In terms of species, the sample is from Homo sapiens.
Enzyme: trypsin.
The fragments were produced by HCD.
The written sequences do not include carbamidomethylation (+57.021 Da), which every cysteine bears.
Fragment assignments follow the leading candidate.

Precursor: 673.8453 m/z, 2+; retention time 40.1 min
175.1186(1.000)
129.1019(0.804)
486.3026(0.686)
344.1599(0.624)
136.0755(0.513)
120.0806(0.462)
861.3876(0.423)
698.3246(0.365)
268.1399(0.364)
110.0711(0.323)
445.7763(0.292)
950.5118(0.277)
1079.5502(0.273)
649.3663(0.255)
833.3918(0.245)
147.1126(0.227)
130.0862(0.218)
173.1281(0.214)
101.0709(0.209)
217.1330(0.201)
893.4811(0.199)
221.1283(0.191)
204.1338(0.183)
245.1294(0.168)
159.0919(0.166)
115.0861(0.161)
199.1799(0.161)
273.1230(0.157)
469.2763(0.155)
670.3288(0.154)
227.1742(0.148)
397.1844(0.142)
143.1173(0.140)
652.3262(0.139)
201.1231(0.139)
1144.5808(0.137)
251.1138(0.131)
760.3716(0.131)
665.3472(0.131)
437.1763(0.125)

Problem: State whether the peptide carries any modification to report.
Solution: Yes, modified as follows: cyclisation to pyroglutamate on the N-terminus.

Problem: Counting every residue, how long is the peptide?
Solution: It contains 11 residues.

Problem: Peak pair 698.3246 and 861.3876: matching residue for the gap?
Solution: The step is 163.0630; tyrosine (Y) has residue mass 163.0633 and matches it.

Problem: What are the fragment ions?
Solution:
- 101.0709: immonium Q
- 120.0806: immonium F
- 136.0755: immonium Y
- 175.1186: y1
- 217.1330: internal PF-CO
- 245.1294: internal PF
- 251.1138: b2-NH3
- 268.1399: b2
- 397.1844: b3
- 437.1763: b4-NH3
- 469.2763: y4-NH3
- 486.3026: y4
- 649.3663: y5
- 670.3288: a6
- 698.3246: b6
- 833.3918: a7
- 861.3876: b7
- 893.4811: y7
- 950.5118: y8
- 1079.5502: y9

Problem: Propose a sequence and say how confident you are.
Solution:
* (-17.03)-QREGPFYPTLR (99%)